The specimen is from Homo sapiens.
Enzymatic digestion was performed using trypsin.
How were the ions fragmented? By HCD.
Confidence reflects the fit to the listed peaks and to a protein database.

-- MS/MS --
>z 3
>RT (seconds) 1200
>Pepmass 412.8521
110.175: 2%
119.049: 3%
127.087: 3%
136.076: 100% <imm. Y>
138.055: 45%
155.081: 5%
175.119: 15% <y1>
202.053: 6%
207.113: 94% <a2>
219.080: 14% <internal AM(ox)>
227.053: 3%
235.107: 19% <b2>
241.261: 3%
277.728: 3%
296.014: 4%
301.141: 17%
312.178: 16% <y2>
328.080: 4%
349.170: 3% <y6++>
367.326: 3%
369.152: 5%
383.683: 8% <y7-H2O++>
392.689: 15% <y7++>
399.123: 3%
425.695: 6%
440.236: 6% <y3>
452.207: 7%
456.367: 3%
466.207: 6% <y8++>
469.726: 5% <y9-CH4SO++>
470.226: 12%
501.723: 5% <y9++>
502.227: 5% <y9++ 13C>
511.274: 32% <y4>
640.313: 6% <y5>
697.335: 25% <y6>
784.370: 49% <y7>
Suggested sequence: AYAM(ox)SGEAQHR (99%)
Elemental formula: C50H77N17O18S
Theoretical neutral mass: 1235.5353 Da
Share of listed intensity explained: 76%
Cleavages seen: 9 of 10
Protein match: Tetratricopeptide repeat protein 23-like (TTC23L, Q6PF05)
Location: 306-316
Taxon: Homo sapiens
Residues the ladder does not order: A1-Y2